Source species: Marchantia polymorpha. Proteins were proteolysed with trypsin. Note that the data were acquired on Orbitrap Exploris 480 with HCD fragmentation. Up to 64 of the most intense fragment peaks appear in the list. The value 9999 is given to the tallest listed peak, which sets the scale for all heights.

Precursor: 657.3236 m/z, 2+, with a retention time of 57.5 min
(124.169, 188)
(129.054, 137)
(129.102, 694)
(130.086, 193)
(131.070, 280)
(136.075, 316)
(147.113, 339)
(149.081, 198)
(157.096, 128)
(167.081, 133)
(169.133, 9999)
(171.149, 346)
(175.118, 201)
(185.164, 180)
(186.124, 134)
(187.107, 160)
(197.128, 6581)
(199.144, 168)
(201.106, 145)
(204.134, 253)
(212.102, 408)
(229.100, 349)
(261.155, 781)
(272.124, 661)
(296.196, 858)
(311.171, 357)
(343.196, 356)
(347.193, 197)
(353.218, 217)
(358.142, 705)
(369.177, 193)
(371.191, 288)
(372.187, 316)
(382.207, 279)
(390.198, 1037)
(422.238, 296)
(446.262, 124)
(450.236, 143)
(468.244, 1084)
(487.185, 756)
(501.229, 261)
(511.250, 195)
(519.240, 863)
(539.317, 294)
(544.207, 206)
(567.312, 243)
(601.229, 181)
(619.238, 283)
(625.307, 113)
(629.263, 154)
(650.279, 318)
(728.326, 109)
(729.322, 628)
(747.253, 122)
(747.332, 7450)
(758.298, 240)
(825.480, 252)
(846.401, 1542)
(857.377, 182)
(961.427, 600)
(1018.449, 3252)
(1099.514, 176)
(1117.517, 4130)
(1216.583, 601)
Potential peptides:
#1 PVVGDVPMEEGGK	99%
Modifications: none
Molecular formula: C56H92N14O20S
Theoretical neutral mass: 1312.6333 Da
Precursor mass error: -0.5 ppm
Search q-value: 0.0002
Peak assignments: 147.11 [y1+], 204.13 [y2+], 261.16 [y3+], 390.20 [y4+], 519.24 [y5+], 650.28 [y6+], 747.33 [y7+], 846.40 [y8+], 961.43 [y9+], 1018.45 [y10+], 1117.52 [y11+], 1216.58 [y12+], 197.13 [b2+], 296.20 [b3+], 353.22 [b4+], 468.24 [b5+], 567.31 [b6+], 129.10 [y1-H2O+], 130.09 [y1-NH3+], 186.12 [y2-H2O+], 187.11 [y2-NH3+], 372.19 [y4-H2O+], 501.23 [y5-H2O+], 729.32 [y7-H2O+], 1099.51 [y11-H2O+], 450.24 [b5-H2O+], 169.13 [a2+], 539.32 [a6+], 157.10 [int(VG)], 171.15 [int(VV-CO)], 199.14 [int(VV)], 201.11 [int(PM-CO)], 229.10 [int(PM)], 272.12 [int(VGD)], 358.14 [int(PME)], 369.18 [int(GDVP)], 371.19 [int(VVGD)], 487.19 [int(PMEE)], 544.21 [int(PMEEG)], 601.23 [int(PMEEGG)]